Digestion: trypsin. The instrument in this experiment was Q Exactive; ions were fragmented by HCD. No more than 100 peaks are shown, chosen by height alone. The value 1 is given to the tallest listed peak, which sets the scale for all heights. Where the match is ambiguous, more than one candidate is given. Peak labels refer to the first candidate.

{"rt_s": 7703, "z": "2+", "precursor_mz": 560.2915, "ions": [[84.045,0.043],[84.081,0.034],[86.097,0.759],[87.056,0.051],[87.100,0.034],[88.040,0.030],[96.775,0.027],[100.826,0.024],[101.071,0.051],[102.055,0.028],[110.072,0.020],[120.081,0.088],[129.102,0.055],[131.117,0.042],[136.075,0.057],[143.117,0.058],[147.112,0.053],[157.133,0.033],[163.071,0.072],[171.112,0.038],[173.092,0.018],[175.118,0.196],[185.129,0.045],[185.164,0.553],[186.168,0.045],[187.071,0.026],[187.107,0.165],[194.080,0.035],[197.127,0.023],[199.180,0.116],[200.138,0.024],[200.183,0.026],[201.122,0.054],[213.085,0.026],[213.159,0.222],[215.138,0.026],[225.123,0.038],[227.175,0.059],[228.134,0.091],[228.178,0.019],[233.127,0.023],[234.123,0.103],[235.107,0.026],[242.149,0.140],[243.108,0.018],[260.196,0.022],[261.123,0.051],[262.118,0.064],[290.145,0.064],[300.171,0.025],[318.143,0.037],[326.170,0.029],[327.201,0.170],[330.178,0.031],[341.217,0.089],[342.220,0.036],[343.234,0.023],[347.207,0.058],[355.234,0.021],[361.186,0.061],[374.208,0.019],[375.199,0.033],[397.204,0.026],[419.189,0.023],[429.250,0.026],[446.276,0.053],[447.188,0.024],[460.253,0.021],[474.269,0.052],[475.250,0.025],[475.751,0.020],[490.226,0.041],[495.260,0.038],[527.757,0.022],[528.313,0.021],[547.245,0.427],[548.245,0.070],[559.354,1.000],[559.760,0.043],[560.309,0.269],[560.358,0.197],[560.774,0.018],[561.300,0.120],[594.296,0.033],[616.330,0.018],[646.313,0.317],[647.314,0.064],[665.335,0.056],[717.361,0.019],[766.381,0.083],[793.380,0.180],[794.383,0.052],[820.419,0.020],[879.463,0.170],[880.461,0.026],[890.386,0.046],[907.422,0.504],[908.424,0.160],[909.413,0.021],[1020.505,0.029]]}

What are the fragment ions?
175.118 = y1, 290.145 = y2, 419.189 = y3, 490.226 = y4, 547.245 = y5, 646.313 = y6, 793.380 = y7, 907.422 = y8, 1020.505 = y9, 213.159 = b2, 327.201 = b3, 474.269 = b4, 185.164 = a2, 446.276 = a4, 200.138 = IN-CO internal, 228.134 = IN internal, 234.123 = NF-CO internal, 262.118 = NF internal, 361.186 = NFV internal, 375.199 = INF internal, 84.045 = imm. E-H2O, 86.097 = imm. L/I, 87.056 = imm. N, 88.040 = imm. D, 102.055 = imm. E, 120.081 = imm. F, 87.100 = imm. L/I 13C, 186.168 = a2 13C, 548.245 = y5 13C, 647.314 = y6 13C, 794.383 = y7 13C, 908.424 = y8 13C

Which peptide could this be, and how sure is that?
VINFVGAEDR
Estimated confidence: 99%
Other candidates: none in contention

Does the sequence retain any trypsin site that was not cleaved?
None were missed.

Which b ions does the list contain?
b2, b3 and b4.

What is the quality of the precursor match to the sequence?
By calculation the m/z is 560.2933, which means an error of -3.2 ppm.